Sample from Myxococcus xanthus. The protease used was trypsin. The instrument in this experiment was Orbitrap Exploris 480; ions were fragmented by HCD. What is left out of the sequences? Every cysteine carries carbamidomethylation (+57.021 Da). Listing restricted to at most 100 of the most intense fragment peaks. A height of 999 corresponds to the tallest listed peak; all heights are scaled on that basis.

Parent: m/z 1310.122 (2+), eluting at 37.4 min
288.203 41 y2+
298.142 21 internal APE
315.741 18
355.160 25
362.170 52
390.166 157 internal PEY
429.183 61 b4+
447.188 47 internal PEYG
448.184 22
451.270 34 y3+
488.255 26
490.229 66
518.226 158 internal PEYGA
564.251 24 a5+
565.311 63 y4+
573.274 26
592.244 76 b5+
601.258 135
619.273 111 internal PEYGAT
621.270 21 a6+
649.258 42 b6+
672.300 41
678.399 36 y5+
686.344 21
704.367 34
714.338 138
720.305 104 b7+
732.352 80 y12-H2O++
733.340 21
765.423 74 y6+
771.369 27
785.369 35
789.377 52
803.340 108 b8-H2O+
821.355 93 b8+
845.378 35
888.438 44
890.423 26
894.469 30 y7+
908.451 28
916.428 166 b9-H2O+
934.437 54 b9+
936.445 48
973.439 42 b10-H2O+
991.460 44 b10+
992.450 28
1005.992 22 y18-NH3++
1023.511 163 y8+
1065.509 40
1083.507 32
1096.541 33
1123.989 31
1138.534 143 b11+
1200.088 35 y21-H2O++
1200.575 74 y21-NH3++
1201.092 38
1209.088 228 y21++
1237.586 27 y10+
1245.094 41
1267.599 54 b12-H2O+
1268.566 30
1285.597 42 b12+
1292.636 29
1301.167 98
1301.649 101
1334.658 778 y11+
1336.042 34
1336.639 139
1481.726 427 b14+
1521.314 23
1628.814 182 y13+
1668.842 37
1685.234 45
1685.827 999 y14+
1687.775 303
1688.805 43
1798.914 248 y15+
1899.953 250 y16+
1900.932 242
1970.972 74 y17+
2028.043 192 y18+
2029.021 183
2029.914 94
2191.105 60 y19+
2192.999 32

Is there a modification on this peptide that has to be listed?
No, nothing to report.

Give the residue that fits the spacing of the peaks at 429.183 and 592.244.
The gap is 163.061, which matches tyrosine (Y), residue mass 163.063.

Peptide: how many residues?
The peptide has 23 residues.

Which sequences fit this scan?
MAPEYGATIGFFPVDEESLNYLR
Probability correct: 0.99

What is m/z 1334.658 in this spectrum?
That's y11+ at m/z 1334.658, in other words the last 11 residues (PVDEESLNYLR), charge 1+.

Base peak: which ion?
mz=1685.827; ion=y14+; description=the last 14 residues (GFFPVDEESLNYLR), charge 1+